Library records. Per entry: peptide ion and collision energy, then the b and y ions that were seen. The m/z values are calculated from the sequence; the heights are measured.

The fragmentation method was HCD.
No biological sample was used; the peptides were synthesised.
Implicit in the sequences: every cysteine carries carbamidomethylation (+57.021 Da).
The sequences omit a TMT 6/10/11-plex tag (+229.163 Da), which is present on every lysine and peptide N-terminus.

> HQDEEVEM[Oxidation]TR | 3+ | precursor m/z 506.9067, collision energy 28
<peaks>
m/z = 434.704 | h = 100 | ion = b5²⁺
m/z = 370.182 | h = 70 | ion = b4²⁺
m/z = 305.661 | h = 64 | ion = b3²⁺
m/z = 552.245 | h = 58 | ion = y4
m/z = 651.313 | h = 42 | ion = y5
m/z = 367.229 | h = 36 | ion = b1
m/z = 780.356 | h = 26 | ion = y6
m/z = 484.238 | h = 20 | ion = b6²⁺
m/z = 868.400 | h = 20 | ion = b5
m/z = 248.147 | h = 16 | ion = b2²⁺
m/z = 326.160 | h = 14 | ion = y5²⁺
m/z = 423.202 | h = 14 | ion = y3
m/z = 739.357 | h = 11 | ion = b4
m/z = 610.315 | h = 10 | ion = b3
m/z = 909.398 | h = 9 | ion = y7
m/z = 276.167 | h = 6 | ion = y2
m/z = 548.759 | h = 6 | ion = b7²⁺
m/z = 1024.425 | h = 6 | ion = y8
m/z = 175.119 | h = 5 | ion = y1
m/z = 495.288 | h = 5 | ion = b2
m/z = 576.745 | h = 5 | ion = y9²⁺
m/z = 622.277 | h = 3 | ion = b8²⁺
m/z = 184.118 | h = 2 | ion = b1²⁺
m/z = 276.626 | h = 2 | ion = y4²⁺
</peaks>

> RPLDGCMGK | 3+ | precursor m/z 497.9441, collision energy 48
<peaks>
m/z = 433.297 | h = 100 | ion = y2
m/z = 356.221 | h = 49 | ion = b4²⁺
m/z = 564.338 | h = 29 | ion = y3
m/z = 376.276 | h = 22 | ion = y1
m/z = 386.271 | h = 19 | ion = b1
m/z = 711.435 | h = 18 | ion = b4
m/z = 781.390 | h = 16 | ion = y5
m/z = 193.639 | h = 8 | ion = b1²⁺
m/z = 384.732 | h = 8 | ion = b5²⁺
m/z = 596.408 | h = 8 | ion = b3
m/z = 768.457 | h = 7 | ion = b5
m/z = 464.747 | h = 4 | ion = b6²⁺
m/z = 483.324 | h = 4 | ion = b2
m/z = 724.368 | h = 4 | ion = y4
m/z = 896.417 | h = 4 | ion = y6
m/z = 242.166 | h = 3 | ion = b2²⁺
m/z = 298.708 | h = 3 | ion = b3²⁺
m/z = 928.487 | h = 3 | ion = b6
m/z = 1106.554 | h = 3 | ion = y8
</peaks>

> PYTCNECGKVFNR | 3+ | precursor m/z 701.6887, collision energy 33
<peaks>
m/z = 175.119 | h = 100 | ion = y1
m/z = 555.308 | h = 82 | ion = y7²⁺
m/z = 964.974 | h = 60 | ion = b12²⁺
m/z = 490.286 | h = 39 | ion = b2
m/z = 784.884 | h = 39 | ion = b9²⁺
m/z = 591.334 | h = 33 | ion = b3
m/z = 834.418 | h = 31 | ion = b10²⁺
m/z = 994.450 | h = 25 | ion = b6
m/z = 807.390 | h = 23 | ion = y11²⁺
m/z = 436.230 | h = 22 | ion = y3
m/z = 475.293 | h = 20 | ion = y6²⁺
m/z = 865.408 | h = 20 | ion = b5
m/z = 751.365 | h = 18 | ion = b4
m/z = 756.866 | h = 18 | ion = y10²⁺
m/z = 888.922 | h = 18 | ion = y12²⁺
m/z = 535.299 | h = 17 | ion = y4
m/z = 676.851 | h = 16 | ion = y9²⁺
m/z = 907.952 | h = 16 | ion = b11²⁺
m/z = 289.162 | h = 14 | ion = y2
m/z = 619.829 | h = 10 | ion = y8²⁺
m/z = 1109.609 | h = 8 | ion = y7
m/z = 949.578 | h = 6 | ion = y6
m/z = 446.782 | h = 5 | ion = y5²⁺
m/z = 1154.481 | h = 3 | ion = b7
m/z = 1238.651 | h = 3 | ion = y8
m/z = 1352.694 | h = 3 | ion = y9
m/z = 1512.725 | h = 3 | ion = y10
m/z = 327.223 | h = 2 | ion = b1
</peaks>

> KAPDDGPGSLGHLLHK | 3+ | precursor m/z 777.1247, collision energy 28
<peaks>
m/z = 493.290 | h = 100 | ion = b5²⁺
m/z = 513.335 | h = 92 | ion = y2
m/z = 376.276 | h = 89 | ion = y1
m/z = 626.419 | h = 83 | ion = y3
m/z = 985.572 | h = 75 | ion = b5
m/z = 795.936 | h = 60 | ion = b12²⁺
m/z = 727.406 | h = 47 | ion = b11²⁺
m/z = 739.503 | h = 44 | ion = y4
m/z = 672.901 | h = 38 | ion = y11²⁺
m/z = 435.776 | h = 33 | ion = b4²⁺
m/z = 642.353 | h = 33 | ion = b9²⁺
m/z = 1396.784 | h = 33 | ion = b10
m/z = 587.428 | h = 27 | ion = b1
m/z = 852.478 | h = 25 | ion = b13²⁺
m/z = 933.583 | h = 24 | ion = y6
m/z = 870.545 | h = 23 | ion = b4
m/z = 1344.795 | h = 22 | ion = y11
m/z = 698.895 | h = 20 | ion = b10²⁺
m/z = 909.020 | h = 20 | ion = b14²⁺
m/z = 658.465 | h = 19 | ion = b2
m/z = 1453.805 | h = 19 | ion = b11
m/z = 438.784 | h = 15 | ion = y5²⁺
m/z = 467.295 | h = 15 | ion = y6²⁺
m/z = 598.837 | h = 13 | ion = b8²⁺
m/z = 521.800 | h = 12 | ion = b6²⁺
m/z = 1042.593 | h = 12 | ion = b6
m/z = 644.390 | h = 10 | ion = y10²⁺
m/z = 876.562 | h = 10 | ion = y5
m/z = 257.171 | h = 8 | ion = y2²⁺
m/z = 836.454 | h = 8 | ion = y14²⁺
m/z = 977.549 | h = 8 | ion = b15²⁺
m/z = 523.837 | h = 7 | ion = y7²⁺
m/z = 730.415 | h = 7 | ion = y12²⁺
m/z = 1196.668 | h = 7 | ion = b8
m/z = 1283.700 | h = 7 | ion = b9
m/z = 294.218 | h = 5 | ion = b1²⁺
m/z = 329.736 | h = 5 | ion = b2²⁺
m/z = 370.255 | h = 5 | ion = y4²⁺
m/z = 567.353 | h = 5 | ion = y8²⁺
m/z = 570.327 | h = 5 | ion = b7²⁺
m/z = 871.973 | h = 5 | ion = y15²⁺
m/z = 1190.721 | h = 5 | ion = y9
m/z = 1459.822 | h = 5 | ion = y12
m/z = 1133.699 | h = 4 | ion = y8
m/z = 595.864 | h = 2 | ion = y9²⁺
</peaks>

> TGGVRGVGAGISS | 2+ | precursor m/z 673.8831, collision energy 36
<peaks>
m/z = 621.362 | h = 100 | ion = b12²⁺
m/z = 577.846 | h = 94 | ion = b11²⁺
m/z = 521.304 | h = 89 | ion = b10²⁺
m/z = 193.082 | h = 73 | ion = y2
m/z = 331.218 | h = 35 | ion = b1
m/z = 1016.548 | h = 28 | ion = y12
m/z = 1041.600 | h = 20 | ion = b10
m/z = 492.793 | h = 19 | ion = b9²⁺
m/z = 544.329 | h = 19 | ion = b4
m/z = 457.274 | h = 14 | ion = b8²⁺
m/z = 700.430 | h = 12 | ion = b5
m/z = 379.230 | h = 11 | ion = b6²⁺
m/z = 388.239 | h = 11 | ion = b2
m/z = 428.764 | h = 10 | ion = b7²⁺
m/z = 445.261 | h = 10 | ion = b3
m/z = 106.050 | h = 9 | ion = y1
m/z = 1154.684 | h = 9 | ion = b11
m/z = 984.579 | h = 5 | ion = b9
m/z = 306.166 | h = 4 | ion = y3
m/z = 959.527 | h = 4 | ion = y11
m/z = 363.187 | h = 3 | ion = y4
m/z = 757.452 | h = 3 | ion = b6
m/z = 803.437 | h = 3 | ion = y9
m/z = 913.542 | h = 3 | ion = b8
m/z = 434.225 | h = 2 | ion = y5
m/z = 856.520 | h = 2 | ion = b7
m/z = 902.505 | h = 2 | ion = y10
</peaks>

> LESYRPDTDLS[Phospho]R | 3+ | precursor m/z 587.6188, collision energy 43
<peaks>
m/z = 653.827 | h = 100 | ion = b9²⁺
m/z = 559.329 | h = 99 | ion = b3
m/z = 545.790 | h = 95 | ion = b7²⁺
m/z = 472.297 | h = 62 | ion = b2
m/z = 175.119 | h = 52 | ion = y1
m/z = 343.254 | h = 43 | ion = b1
m/z = 439.750 | h = 43 | ion = b5²⁺
m/z = 722.392 | h = 27 | ion = b4
</peaks>